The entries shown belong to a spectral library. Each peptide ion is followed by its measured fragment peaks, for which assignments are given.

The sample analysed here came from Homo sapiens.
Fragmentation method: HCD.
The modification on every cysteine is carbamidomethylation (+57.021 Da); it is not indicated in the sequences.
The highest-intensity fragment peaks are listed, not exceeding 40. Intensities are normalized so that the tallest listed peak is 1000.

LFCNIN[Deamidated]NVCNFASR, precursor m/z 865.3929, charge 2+
120.081   167 "immonium F"
133.043   130 "immonium C(cam)"
175.119   94 "y1"
211.144   20
230.059   28
233.163   191 "a2"
261.158   146 "b2"
262.150   40 "y2"
275.080   260 "int CN"
308.106   36 "int FC"
313.155   27
333.188   86 "y3"
388.164   118 "int CNI"
389.162   24
403.173   21 "b3-H2O"
421.189   110 "b3"
422.147   28 "int FCN"
426.105   30
444.221   29
480.257   91 "y4"
490.209   38
535.235   91 "b4"
594.296   97 "y5"
603.298   26
620.317   29 "a5"
648.317   36 "b5"
680.307   26
754.327   197 "y6"
755.318   30
830.353   23
853.397   140 "y7"
967.441   302 "y8"
1037.447   28
1065.448   100 "y9-NH3"
1082.469   1000 "y9"
1086.610   28
1195.549   175 "y10"
1309.597   158 "y11"
1452.568   36
1469.620   106 "y12"
Conf.: strong

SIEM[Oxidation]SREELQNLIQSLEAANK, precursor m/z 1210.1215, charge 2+
129.103   83 "y1-H2O"
147.114   47 "y1"
173.130   48 "a2"
201.125   42 "b2"
226.120   63
244.131   56 "y2-NH3"
261.158   198 "y2"
332.195   174 "y3"
403.233   273 "y4"
532.277   160 "y5"
645.365   65 "y6"
667.310   68 "b11++"
723.855   125 "b12++"
732.395   174 "y7"
843.428   72 "y8-NH3"
860.454   162 "y8"
888.445   46
914.428   42 "b8-CH4SO"
973.539   90 "y9"
978.425   63 "b8"
1046.034   41
1086.636   41
1091.517   68 "b9"
1155.582   44
1169.610   117
1178.123   1000 "precursor-CH4SO++"
1200.689   46
1201.119   70 "precursor-H2O++"
1201.620   154 "precursor-H2O++ iso1"
1203.092   47
1219.573   71 "b10"
1220.562   43
1333.615   45 "b11"
1382.700   61 "b12-CH4SO"
1446.704   88 "b12"
1495.792   100 "b13-CH4SO"
1559.787   138 "b13"
1623.852   56 "b14-CH4SO"
1687.831   86
1953.040   45
Conf.: very strong

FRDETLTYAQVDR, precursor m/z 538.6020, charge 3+
101.072   56 "immonium Q"
110.072   116
120.081   1000 "immonium F"
129.103   127
136.076   655 "immonium Y"
147.113   71
175.119   380 "y1"
183.113   56
199.181   57
200.103   77 "int AQ"
201.124   87
204.135   89
207.113   55
237.124   130
261.124   54
267.149   237
290.146   85 "y2"
319.164   72
389.214   175 "y3"
482.230   63
490.747   75
500.247   81 "y4-NH3"
517.274   272 "y4"
548.247   89 "b4"
588.311   442 "y5"
621.299   52 "a5"
631.283   111 "b5-H2O"
649.294   230 "b5"
667.303   64
734.382   132 "a6"
751.373   269 "y6"
762.380   147 "b6"
782.331   190
819.407   73
835.434   61 "a7"
845.417   175 "b7-H2O"
852.420   182 "y7"
863.427   114 "b7"
929.402   60
998.488   53
Conf.: very strong

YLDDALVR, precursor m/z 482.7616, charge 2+
119.050   53
120.082   21
129.103   26
136.077   1000 "immonium Y"
142.099   24
142.124   31
158.093   20 "y1-NH3"
175.120   186 "y1"
187.146   37
197.130   15
201.125   16
204.140   39
215.141   20
231.064   16 "int DD"
249.162   812 "a2"
257.163   64 "y2-NH3"
274.190   53 "y2"
277.157   66 "b2"
300.158   22 "int DAL"
302.100   96 "int DDA"
370.247   18 "y3-NH3"
371.798   18
380.937   15
387.194   15
387.274   55 "y3"
389.809   29
407.820   17
415.185   54 "int LDDA"
422.246   18
445.798   18
458.312   573 "y4"
463.812   42
514.252   15
573.340   305 "y5"
637.337   38
670.355   21 "y6-H2O"
671.345   31 "y6-NH3"
688.367   869 "y6"
750.420   44
801.451   154 "y7"
Conf.: very strong

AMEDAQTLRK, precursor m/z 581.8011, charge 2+
110.072   58
127.079   64
127.088   1000
129.103   104 "y1-H2O"
136.076   82
143.201   36
147.114   46 "y1"
175.092   644 "a2"
175.121   85
203.087   330 "b2"
206.755   40
217.705   48
245.078   60 "int ED"
261.092   53 "int ME"
274.015   60
284.011   111
287.802   50
303.217   56 "y2"
389.253   105
409.958   58
416.301   75 "y3"
517.347   290 "y4"
578.705   61
588.356   196
628.388   57 "y5-NH3"
645.407   232 "y5"
685.359   73
703.374   246
716.444   447 "y6"
831.478   340 "y7"
832.420   214
942.510   77 "y8-H2O"
960.515   404 "y8"
980.317   61
Conf.: very strong